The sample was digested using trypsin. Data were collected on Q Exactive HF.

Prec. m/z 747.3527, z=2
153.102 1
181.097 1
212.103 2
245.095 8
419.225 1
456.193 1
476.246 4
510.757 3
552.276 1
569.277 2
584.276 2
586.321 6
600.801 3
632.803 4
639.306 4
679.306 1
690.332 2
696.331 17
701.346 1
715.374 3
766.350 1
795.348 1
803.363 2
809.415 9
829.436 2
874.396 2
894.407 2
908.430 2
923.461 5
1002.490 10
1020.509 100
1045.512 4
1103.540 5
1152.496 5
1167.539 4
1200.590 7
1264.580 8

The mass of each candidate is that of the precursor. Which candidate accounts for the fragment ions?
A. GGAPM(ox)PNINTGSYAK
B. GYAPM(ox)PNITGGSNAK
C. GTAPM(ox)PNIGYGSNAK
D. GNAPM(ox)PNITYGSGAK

C, which is GTAPM(ox)PNIGYGSNAK. Matched b and y fragment ions: 1 for A, 2 for B, 11 for C and 1 for D.

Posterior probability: 99%
Fragment ions:
- b(3)-H2O, 212.103
- int. PM(ox), 245.095
- y(4), 419.225
- b(5)-H2O, 456.193
- y(5), 476.246
- y(10)++, 510.757
- y(11)-CH4SO++, 552.276
- int. PM(ox)PNI, 569.277
- y(11)++, 584.276
- y(12)-CH4SO++, 600.801
- y(12)++, 632.803
- y(6), 639.306
- y(7)-NH3, 679.306
- y(7), 696.331
- y(8), 809.415
- y(9), 923.461
- y(10)-H2O, 1002.490
- y(10), 1020.509
- y(11)-CH4SO, 1103.540
- y(11), 1167.539